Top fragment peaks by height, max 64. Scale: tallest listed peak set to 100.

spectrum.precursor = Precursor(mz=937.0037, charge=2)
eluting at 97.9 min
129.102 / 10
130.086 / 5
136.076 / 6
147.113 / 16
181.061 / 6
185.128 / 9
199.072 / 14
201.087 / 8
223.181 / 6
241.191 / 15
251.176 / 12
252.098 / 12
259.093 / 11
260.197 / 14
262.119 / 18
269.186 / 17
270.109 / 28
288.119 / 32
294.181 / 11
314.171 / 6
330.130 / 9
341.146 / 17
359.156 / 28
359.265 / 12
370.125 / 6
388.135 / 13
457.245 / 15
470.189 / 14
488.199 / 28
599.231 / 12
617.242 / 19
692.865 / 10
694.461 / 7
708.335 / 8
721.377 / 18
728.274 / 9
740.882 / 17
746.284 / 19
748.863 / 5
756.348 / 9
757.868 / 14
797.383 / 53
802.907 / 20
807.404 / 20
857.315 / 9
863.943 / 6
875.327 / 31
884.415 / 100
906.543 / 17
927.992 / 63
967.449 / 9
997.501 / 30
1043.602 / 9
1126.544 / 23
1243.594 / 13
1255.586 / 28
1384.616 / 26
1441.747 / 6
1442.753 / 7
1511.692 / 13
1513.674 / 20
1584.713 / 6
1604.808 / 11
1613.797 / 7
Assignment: [Acetyl]-LLYGPDEHPDHVVVIK - moderate
Measured neutral mass: 1871.993 Da
What each peak is:
129.102 / 10 <y1-18>
130.086 / 5 <y1-17>
136.076 / 6 <immonium Y>
147.113 / 16 <y1>
181.061 / 6 <unknown>
185.128 / 9 <unknown>
199.072 / 14 <unknown>
201.087 / 8 <unknown>
223.181 / 6 <unknown>
241.191 / 15 <a2>
251.176 / 12 <b2-18>
252.098 / 12 <unknown>
259.093 / 11 <unknown>
260.197 / 14 <y2>
262.119 / 18 <unknown>
269.186 / 17 <b2>
270.109 / 28 <int(GPD)>
288.119 / 32 <unknown>
294.181 / 11 <unknown>
314.171 / 6 <unknown>
330.130 / 9 <unknown>
341.146 / 17 <unknown>
359.156 / 28 <unknown>
359.265 / 12 <y3>
370.125 / 6 <unknown>
388.135 / 13 <unknown>
457.245 / 15 <unknown>
470.189 / 14 <unknown>
488.199 / 28 <unknown>
599.231 / 12 <unknown>
617.242 / 19 <unknown>
692.865 / 10 <y12^2+>
694.461 / 7 <y6>
708.335 / 8 <b12^2+>
721.377 / 18 <y13^2+>
728.274 / 9 <unknown>
740.882 / 17 <unknown>
746.284 / 19 <unknown>
748.863 / 5 <b13-18^2+>
756.348 / 9 <unknown>
757.868 / 14 <b13^2+>
797.383 / 53 <unknown>
802.907 / 20 <y14^2+>
807.404 / 20 <b14^2+>
857.315 / 9 <unknown>
863.943 / 6 <b15^2+>
875.327 / 31 <unknown>
884.415 / 100 <unknown>
906.543 / 17 <y8>
927.992 / 63 <precursor-18^2+>
967.449 / 9 <b8>
997.501 / 30 <unknown>
1043.602 / 9 <y9>
1126.544 / 23 <unknown>
1243.594 / 13 <unknown>
1255.586 / 28 <unknown>
1384.616 / 26 <unknown>
1441.747 / 6 <y13>
1442.753 / 7 <y13 isotope>
1511.692 / 13 <unknown>
1513.674 / 20 <unknown>
1584.713 / 6 <unknown>
1604.808 / 11 <y14>
1613.797 / 7 <b14>

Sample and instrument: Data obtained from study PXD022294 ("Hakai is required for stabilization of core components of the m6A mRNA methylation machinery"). The sample originates from Drosophila melanogaster. The digesting enzyme was trypsin. The mass spectrometer used was Q Exactive Plus, with HCD as the fragmentation method.